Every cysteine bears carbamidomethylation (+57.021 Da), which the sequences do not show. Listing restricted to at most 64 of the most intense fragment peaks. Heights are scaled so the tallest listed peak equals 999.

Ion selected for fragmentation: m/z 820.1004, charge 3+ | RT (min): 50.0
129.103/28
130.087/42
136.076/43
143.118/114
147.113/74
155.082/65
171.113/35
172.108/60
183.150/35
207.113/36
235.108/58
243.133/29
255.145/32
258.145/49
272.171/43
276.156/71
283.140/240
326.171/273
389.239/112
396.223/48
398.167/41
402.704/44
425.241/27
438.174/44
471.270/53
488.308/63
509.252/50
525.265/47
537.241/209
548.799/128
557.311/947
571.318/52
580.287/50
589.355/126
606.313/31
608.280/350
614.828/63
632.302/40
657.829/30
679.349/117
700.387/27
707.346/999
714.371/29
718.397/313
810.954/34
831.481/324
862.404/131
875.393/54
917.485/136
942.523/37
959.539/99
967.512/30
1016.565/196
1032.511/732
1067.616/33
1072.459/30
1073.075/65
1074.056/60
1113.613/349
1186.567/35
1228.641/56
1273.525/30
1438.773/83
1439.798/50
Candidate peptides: {"RRAVGGDHAVPLDPGQLETVLEK picked at isotope +1": "90%"}
Elemental formula: C106H177N33O34 | Matched intensity: 53% | Bond coverage: 12 of 22 | Source protein: Sorting nexin-11 (SNX11, Q9Y5W9) | Protein positions: 248-270 | Protein's organism: Homo sapiens | Measured neutral mass: 2457.279 Da (M+1 peak) | Order not fixed by the main ion series: R1-V10, P11-L12
Marked peaks: 129.103 y1-H2O, 130.087 y1-NH3, 143.118 int(AV-CO), 147.113 y1, 155.082 int(PG), 171.113 int(AV), 243.133 int(LE), 258.145 y2-H2O, 276.156 y2, 283.140 int(PGQ), 326.171 int(PLD), 389.239 y3, 396.223 int(PGQL), 398.167 int(DPGQ), 425.241 int(VPLD), 471.270 y8-H2O++, 488.308 y4, 525.265 int(PGQLE), 548.799 y10-NH3++, 557.311 y10++, 589.355 y5, 606.313 y11-NH3++, 614.828 y11++, 700.387 y6-H2O, 718.397 y6, 831.481 y7, 942.523 y8-NH3, 959.539 y8, 1016.565 y9, 1113.613 y10, 1228.641 y11, 1438.773 y13

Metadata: The sample derives from Homo sapiens. MS/MS fragmentation: HCD.